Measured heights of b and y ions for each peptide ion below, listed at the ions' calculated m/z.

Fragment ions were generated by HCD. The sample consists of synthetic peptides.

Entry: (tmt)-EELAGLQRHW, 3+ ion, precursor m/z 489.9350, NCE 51
205.097, 20 (y1)
342.156, 120 (y2)
359.213, 770 (b1)
488.255, 1000 (b2)
498.257, 20 (y3)
601.339, 200 (b3)
626.316, 30 (y4)
672.377, 70 (b4)
729.398, 70 (b5)
796.421, 10 (y6)

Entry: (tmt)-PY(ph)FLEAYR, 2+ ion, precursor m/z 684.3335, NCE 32
175.119, 970 (y1)
338.182, 240 (y2)
409.219, 1000 (y3)
538.262, 130 (y4)
570.253, 130 (b2)
651.346, 70 (y5)
717.321, 270 (b3)
798.414, 60 (y6)
830.405, 310 (b4)
959.448, 600 (b5)
1030.485, 410 (b6)
1041.444, 60 (y7)
1193.548, 280 (b7)

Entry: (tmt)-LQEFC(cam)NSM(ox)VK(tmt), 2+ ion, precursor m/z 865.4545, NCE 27
343.254, 750 (b1)
376.276, 1000 (y1)
471.313, 450 (b2)
475.344, 270 (y2)
600.355, 680 (b3)
622.380, 60 (y3)
709.412, 290 (y4)
747.424, 320 (b4)
823.455, 160 (y5)
907.455, 150 (b5)
983.485, 150 (y6)
1021.497, 170 (b6)
1108.529, 90 (b7)
1130.554, 190 (y7)
1255.565, 90 (b8)
1259.596, 140 (y8)
1354.633, 140 (b9)
1387.655, 140 (y9)

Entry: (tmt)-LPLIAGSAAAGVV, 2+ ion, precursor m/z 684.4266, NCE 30
217.155, 176 (y2)
343.254, 588 (b1)
345.213, 59 (y4)
553.391, 353 (b3)
666.475, 1000 (b4)
737.512, 706 (b5)
794.534, 294 (b6)
881.566, 294 (b7)
952.603, 353 (b8)
1023.640, 412 (b9)
1094.677, 294 (b10)
1151.699, 706 (b11)

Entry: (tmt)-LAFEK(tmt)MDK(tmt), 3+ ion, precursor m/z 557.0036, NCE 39
343.254, 590 (b1)
376.276, 1000 (y1)
414.291, 350 (b2)
490.304, 310 (y4²⁺)
491.303, 220 (y2)
524.334, 130 (b5²⁺)
554.825, 140 (y5²⁺)
561.360, 160 (b3)
589.854, 70 (b6²⁺)
622.343, 210 (y3)
628.360, 260 (y6²⁺)
647.367, 580 (b7²⁺)
663.878, 610 (y7²⁺)
690.402, 180 (b4)

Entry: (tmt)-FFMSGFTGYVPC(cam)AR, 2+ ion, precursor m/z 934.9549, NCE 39
175.119, 580 (y1)
246.156, 110 (y2)
377.239, 1000 (b1)
406.187, 20 (y3)
503.239, 530 (y4)
524.307, 590 (b2)
602.308, 70 (y5)
655.348, 230 (b3)
742.380, 120 (b4)
765.371, 30 (y6)
799.401, 200 (b5)
822.393, 90 (y7)
923.440, 60 (y8)
946.469, 110 (b6)
1047.517, 30 (b7)
1070.509, 30 (y9)
1104.539, 130 (b8)
1127.530, 60 (y10)
1214.562, 100 (y11)
1267.602, 60 (b9)
1345.603, 40 (y12)
1366.670, 30 (b10)

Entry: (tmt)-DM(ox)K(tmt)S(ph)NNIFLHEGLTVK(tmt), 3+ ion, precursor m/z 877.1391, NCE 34
345.197, 250 (b1)
376.276, 760 (y1)
475.344, 350 (y2)
492.233, 30 (b2)
506.803, 590 (y7²⁺)
563.345, 90 (y8²⁺)
576.392, 510 (y3)
622.791, 90 (b6²⁺)
636.879, 120 (y9²⁺)
679.333, 80 (b7²⁺)
689.476, 140 (y4)
746.497, 1000 (y5)
750.443, 30 (y11²⁺)
752.867, 170 (b8²⁺)
807.464, 40 (y12²⁺)
809.409, 130 (b9²⁺)
849.490, 80 (b3)
875.540, 760 (y6)
1012.599, 410 (y7)
1069.592, 40 (y14²⁺)
1125.683, 130 (y8)
1272.751, 80 (y9)

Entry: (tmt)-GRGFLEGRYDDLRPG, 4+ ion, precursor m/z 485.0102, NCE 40
173.092, 600 (y2)
222.150, 130 (b2²⁺)
250.661, 50 (b3²⁺)
287.192, 50 (b1)
324.195, 60 (b4²⁺)
329.193, 100 (y3)
350.177, 10 (y9³⁺)
368.215, 120 (b8³⁺)
380.737, 100 (b5²⁺)
422.570, 20 (b9³⁺)
442.277, 1000 (y4)
445.258, 270 (b6²⁺)
460.912, 420 (b10³⁺)
473.769, 150 (b7²⁺)
479.909, 10 (y12³⁺)
496.251, 20 (y8²⁺)
498.916, 30 (y13³⁺)
499.255, 710 (b11³⁺)
524.762, 210 (y9²⁺)
536.949, 80 (b12³⁺)
557.304, 240 (y5)
589.283, 170 (y10²⁺)
633.351, 10 (b9²⁺)
645.826, 90 (y11²⁺)
647.383, 10 (b4)
672.331, 120 (y6)
690.865, 20 (b10²⁺)
719.360, 30 (y12²⁺)
747.870, 40 (y13²⁺)
748.378, 60 (b11²⁺)
804.920, 20 (b12²⁺)
835.394, 80 (y7)
946.531, 10 (b7)

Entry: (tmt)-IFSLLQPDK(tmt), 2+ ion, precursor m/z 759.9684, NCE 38
343.254, 530 (b1)
376.276, 930 (y1)
490.323, 270 (b2)
577.355, 450 (b3)
588.355, 1000 (y3)
690.439, 460 (b4)
716.414, 170 (y4)
803.523, 360 (b5)
829.498, 150 (y5)
931.581, 300 (b6)
942.582, 60 (y6)
1029.614, 90 (y7)
1143.661, 40 (b8)
1176.683, 120 (y8)